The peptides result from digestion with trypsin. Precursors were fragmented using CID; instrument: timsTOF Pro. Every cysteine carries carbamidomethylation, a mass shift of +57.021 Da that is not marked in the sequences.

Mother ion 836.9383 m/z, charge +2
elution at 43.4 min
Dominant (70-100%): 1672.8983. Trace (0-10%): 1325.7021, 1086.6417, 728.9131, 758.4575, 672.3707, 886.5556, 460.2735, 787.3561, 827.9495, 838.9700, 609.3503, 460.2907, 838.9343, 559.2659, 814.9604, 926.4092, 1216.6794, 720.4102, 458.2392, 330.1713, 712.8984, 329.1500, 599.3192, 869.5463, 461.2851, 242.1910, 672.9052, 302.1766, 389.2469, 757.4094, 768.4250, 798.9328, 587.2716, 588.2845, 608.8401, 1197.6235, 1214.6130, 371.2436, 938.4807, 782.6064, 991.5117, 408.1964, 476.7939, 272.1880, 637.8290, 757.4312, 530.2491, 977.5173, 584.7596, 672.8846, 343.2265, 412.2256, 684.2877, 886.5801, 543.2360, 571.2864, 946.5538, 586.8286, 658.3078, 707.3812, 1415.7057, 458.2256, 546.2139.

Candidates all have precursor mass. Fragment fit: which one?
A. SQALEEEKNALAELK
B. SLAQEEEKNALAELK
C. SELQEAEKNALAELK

Option C. Matching b and y ions: 5 for A, 5 for B and 9 for C.

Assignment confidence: very strong, 99%
Explained peaks: 389.2469 is y3 | 460.2735 is y4 | 758.4575 is y7 | 886.5556 is y8 | 1086.6417 is y10 | 672.3707 is y12 2+ | 728.9131 is y13 2+ | 330.1713 is b3 | 458.2256 is b4 | 587.2716 is b5 | 658.3078 is b6 | 787.3561 is b7 | 242.1910 is y2-H2O | 599.3192 is y11-H2O 2+ | 1325.7021 is y12-H2O | 720.4102 is y13-NH3 2+ | 302.1766 is a3 | 827.9495 is precursor-H2O 2+ | 1672.8983 is precursor